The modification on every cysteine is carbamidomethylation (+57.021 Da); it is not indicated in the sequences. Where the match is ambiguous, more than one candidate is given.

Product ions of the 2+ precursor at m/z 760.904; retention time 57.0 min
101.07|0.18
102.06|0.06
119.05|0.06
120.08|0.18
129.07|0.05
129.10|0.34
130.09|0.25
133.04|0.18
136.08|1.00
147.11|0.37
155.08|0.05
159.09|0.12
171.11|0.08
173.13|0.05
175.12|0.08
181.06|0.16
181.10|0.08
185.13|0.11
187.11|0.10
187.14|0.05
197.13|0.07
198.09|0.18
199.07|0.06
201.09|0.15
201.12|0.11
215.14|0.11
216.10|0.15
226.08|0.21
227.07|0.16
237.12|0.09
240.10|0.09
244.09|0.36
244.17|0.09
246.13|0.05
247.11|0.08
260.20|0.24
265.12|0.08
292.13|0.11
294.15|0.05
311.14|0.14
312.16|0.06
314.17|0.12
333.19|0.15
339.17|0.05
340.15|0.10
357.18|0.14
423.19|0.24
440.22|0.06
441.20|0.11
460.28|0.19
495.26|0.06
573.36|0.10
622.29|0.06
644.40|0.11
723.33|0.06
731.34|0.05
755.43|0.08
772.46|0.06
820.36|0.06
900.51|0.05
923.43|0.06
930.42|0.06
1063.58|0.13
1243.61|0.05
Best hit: QDLTYQQALAELK 99%
Modified residues: none
Matched intensity: 68%
From protein: AAA-ATPase-like domain-containing protein (HMPREF9195_01659, A0AA87NM08)
Position in protein: 255-267
Observed mass: 1519.793 Da
Residues whose order the peaks leave open: Q1-D2, A10-E11
Explained peaks: 147.11 is y1; 260.20 is y2; 460.28 is y4; 573.36 is y5; 644.40 is y6; 772.46 is y7; 900.51 is y8; 1063.58 is y9; 244.09 is b2; 357.18 is b3; 129.10 is y1-H2O; 130.09 is y1-NH3; 755.43 is y7-NH3; 226.08 is b2-H2O; 227.07 is b2-NH3; 339.17 is b3-H2O; 340.15 is b3-NH3; 440.22 is b4-H2O; 441.20 is b4-NH3; 731.34 is b6-H2O; 930.42 is b8-H2O; 1243.61 is b11-H2O; 101.07 is a1; 216.10 is a2; 185.13 is internal-AL; 187.14 is internal-LT-CO; 197.13 is internal-LT-H2O; 201.09 is internal-AE; 215.14 is internal-LT; 237.12 is internal-TY-CO; 247.11 is internal-TY-H2O; 265.12 is internal-TY; 292.13 is internal-YQ; 314.17 is internal-LAE; 102.06 is E immonium; 136.08 is Y immonium

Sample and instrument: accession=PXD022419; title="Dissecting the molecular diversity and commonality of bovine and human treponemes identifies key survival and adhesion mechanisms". Sample details: material: cell pellet. Proteins were subjected to digestion with trypsin. Analysis was carried out on Q Exactive.